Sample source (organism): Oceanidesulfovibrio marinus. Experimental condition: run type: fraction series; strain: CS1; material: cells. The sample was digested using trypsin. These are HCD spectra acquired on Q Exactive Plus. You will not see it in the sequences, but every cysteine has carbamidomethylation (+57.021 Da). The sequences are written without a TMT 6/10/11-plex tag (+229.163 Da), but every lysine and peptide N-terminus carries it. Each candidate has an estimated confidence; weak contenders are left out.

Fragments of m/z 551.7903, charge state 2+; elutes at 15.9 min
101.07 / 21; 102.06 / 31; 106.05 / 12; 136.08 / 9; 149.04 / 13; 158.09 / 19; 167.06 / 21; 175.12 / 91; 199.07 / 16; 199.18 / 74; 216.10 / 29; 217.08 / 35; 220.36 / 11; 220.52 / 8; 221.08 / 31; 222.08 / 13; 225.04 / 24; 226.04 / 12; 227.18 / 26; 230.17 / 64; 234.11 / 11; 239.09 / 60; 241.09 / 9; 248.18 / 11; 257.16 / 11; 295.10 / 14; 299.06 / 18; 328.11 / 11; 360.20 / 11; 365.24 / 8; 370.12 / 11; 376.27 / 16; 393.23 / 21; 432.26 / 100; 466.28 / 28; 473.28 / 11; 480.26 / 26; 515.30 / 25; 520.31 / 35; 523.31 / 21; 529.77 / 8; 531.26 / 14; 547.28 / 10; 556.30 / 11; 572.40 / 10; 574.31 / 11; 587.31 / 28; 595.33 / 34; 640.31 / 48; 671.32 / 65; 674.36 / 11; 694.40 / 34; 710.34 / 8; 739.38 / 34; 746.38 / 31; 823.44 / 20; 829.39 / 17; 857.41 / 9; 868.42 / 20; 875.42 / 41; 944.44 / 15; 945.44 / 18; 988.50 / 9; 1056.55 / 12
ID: YYN[Deamidated]GTVR, high, 99%
Mods: deamidation on N3
Elemental formula: C47[13C]4H76N11[15N]O15
Mass error: +0.3 ppm
Protein's organism: Oceanidesulfovibrio marinus
Measured neutral mass: 1101.566 Da
Labelled peaks:
432.26: y4
175.12: y1
671.32: b3
230.17: tag ion
393.23: b1
158.09: y1-NH3
829.39: b5
556.30: b2
257.16: y2-NH3
547.28: y5
136.08: immonium Y
710.34: y6
365.24: a1